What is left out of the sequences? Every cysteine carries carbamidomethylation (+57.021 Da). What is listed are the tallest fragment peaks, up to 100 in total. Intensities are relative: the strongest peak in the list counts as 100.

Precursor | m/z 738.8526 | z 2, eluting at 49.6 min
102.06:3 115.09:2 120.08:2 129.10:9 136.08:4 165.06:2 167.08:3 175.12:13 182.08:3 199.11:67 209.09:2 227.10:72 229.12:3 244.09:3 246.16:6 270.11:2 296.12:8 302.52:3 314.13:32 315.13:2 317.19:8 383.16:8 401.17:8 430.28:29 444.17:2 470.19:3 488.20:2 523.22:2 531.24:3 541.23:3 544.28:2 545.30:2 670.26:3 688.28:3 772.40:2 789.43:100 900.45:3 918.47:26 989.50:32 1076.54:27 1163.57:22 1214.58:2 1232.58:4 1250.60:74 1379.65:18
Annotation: 175.12 is y1+ +R, 246.16 is y2+ +A, 317.19 is y3+ +A, 430.28 is y4+ +L, 545.30 is y5+ +D, 789.43 is y7+ +PF, 918.47 is y8+ +E, 989.50 is y9+ +A, 1076.54 is y10+ +S, 1163.57 is y11+ +S, 1250.60 is y12+ +S, 1379.65 is y13+ +E, 227.10 is b2+ +PE, 314.13 is b3+ +S, 401.17 is b4+ +S, 488.20 is b5+ +S, 688.28 is b7+ +AE, 772.40 is y7-NH3+, 900.45 is y8-H2O+, 1232.58 is y12-H2O+, 209.09 is b2-H2O+, 296.12 is b3-H2O+, 383.16 is b4-H2O+, 470.19 is b5-H2O+, 541.23 is b6-H2O+, 670.26 is b7-H2O+, 199.11 is a2+, 229.12 is DL internal, 102.06 is imm E, 120.08 is imm F
Peptide matches: {"PESSSAEPFDLAAR": "99%"}
PTMs: none | Molecular formula: C63H97N17O24 | Monoisotopic mass: 1475.6892 Da | Error: +1.0 ppm | Backbone bonds with an ion: 12 of 13 | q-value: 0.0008 | Termini: one end was not made by the enzyme

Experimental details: This one is from Microbacterium sp. Recorded for this sample: strain: HG3. The proteins were cleaved with trypsin. Note that the instrument was Q Exactive HF.